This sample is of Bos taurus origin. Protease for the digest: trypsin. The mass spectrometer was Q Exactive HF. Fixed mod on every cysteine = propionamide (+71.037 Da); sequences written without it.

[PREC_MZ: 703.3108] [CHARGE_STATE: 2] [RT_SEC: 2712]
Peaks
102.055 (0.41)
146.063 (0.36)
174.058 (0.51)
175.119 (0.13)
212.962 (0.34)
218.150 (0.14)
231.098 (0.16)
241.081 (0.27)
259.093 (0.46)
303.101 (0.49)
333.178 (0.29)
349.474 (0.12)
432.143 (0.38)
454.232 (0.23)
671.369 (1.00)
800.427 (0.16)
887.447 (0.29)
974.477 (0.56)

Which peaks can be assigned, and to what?
102.06  Imm-E
146.06  a1
174.06  b1
218.15  y2
231.10  int. EE-CO
241.08  int. EE-H2O
259.09  int. EE
303.10  b2
333.18  y3
432.14  b3
454.23  int. PQLD
671.37  y6
887.45  y8
974.48  y9

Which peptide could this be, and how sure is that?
{"[+42.0106]-MEESSEPQLDAK": 0.99}

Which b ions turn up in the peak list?
b1, b2 and b3.

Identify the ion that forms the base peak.
m/z 671.369 is assigned as y6, that is, the last 6 residues (PQLDAK), charge 1+.

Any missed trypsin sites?
The peptide contains none.